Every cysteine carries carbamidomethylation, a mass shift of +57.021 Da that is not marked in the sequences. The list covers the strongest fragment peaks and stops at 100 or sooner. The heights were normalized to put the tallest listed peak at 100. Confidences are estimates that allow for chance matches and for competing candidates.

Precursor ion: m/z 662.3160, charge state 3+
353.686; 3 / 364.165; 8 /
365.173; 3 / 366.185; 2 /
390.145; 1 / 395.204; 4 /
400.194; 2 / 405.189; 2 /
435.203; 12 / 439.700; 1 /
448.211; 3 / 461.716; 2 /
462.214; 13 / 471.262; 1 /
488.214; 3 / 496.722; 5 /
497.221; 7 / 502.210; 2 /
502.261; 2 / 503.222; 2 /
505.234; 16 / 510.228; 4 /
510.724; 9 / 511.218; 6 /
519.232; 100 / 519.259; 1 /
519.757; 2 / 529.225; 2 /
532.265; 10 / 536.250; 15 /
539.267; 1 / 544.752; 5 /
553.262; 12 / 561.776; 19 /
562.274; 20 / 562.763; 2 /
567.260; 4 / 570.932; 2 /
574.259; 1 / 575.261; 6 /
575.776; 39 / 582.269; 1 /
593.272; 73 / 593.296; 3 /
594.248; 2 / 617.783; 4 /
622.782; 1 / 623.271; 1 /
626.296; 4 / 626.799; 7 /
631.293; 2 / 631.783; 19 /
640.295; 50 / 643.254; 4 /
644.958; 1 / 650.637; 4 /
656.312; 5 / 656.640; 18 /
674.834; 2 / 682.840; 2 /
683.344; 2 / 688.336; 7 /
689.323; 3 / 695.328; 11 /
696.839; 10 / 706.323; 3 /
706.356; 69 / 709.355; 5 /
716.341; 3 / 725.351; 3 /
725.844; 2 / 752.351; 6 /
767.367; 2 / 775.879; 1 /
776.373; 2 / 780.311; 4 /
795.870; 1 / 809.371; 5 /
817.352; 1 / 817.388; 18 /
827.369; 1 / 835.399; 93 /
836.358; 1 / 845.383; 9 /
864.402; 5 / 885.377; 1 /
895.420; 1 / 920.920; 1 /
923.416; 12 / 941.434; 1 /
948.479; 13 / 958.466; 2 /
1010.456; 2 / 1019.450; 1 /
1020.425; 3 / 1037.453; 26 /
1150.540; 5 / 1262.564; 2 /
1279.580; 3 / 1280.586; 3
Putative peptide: TGVHHYGGNNIELGTACGK
Certainty: very strong, 99%
Lower-ranked matches: none in contention
Modifications: only the fixed ones
Molecular formula: C83H129N27O28S
Monoisotopic mass: 1983.9221 Da
Error: +2.0 ppm
Precursor neutral mass: 1983.926 Da
Order taken from the database: T1-V3, C17-K19
Assigned peaks: y3 at 364.165 | y4 at 435.203 | y5 at 536.250 | y6 at 593.272 | y7 at 706.356 | y7²⁺ at 353.686 | y8 at 835.399 | y9 at 948.479 | y15²⁺ at 795.870 | y16²⁺ at 864.402 | b4 at 395.204 | b5 at 532.265 | b6 at 695.328 | b7 at 752.351 | b8 at 809.371 | b8²⁺ at 405.189 | b9 at 923.416 | b9²⁺ at 462.214 | b10 at 1037.453 | b10²⁺ at 519.232 | b11 at 1150.540 | b11²⁺ at 575.776 | b12 at 1279.580 | b12²⁺ at 640.295 | b13²⁺ at 696.839 | b14²⁺ at 725.351 | b15²⁺ at 775.879 | y6-H2O at 575.261 | y7-NH3 at 689.323 | y8-H2O at 817.388 | b10-H2O at 1019.450 | b10-NH3 at 1020.425 | b10-H2O²⁺ at 510.228 | b10-NH3²⁺ at 510.724 | b11-NH3²⁺ at 567.260 | b12-NH3 at 1262.564 | b12-H2O²⁺ at 631.293 | b12-NH3²⁺ at 631.783 | b14-H2O²⁺ at 716.341 | b15-NH3²⁺ at 767.367 | a9 at 895.420 | parent-H2O³⁺ at 656.312 | parent-NH3³⁺ at 656.640 | GTAC internal at 390.145 | b12+i at 1280.586

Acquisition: The analysed material came from Adineta vaga. Conditions of this sample: material: whole animal soluble protein extract. Proteolysis was carried out with trypsin. The instrument in this experiment was timsTOF Pro.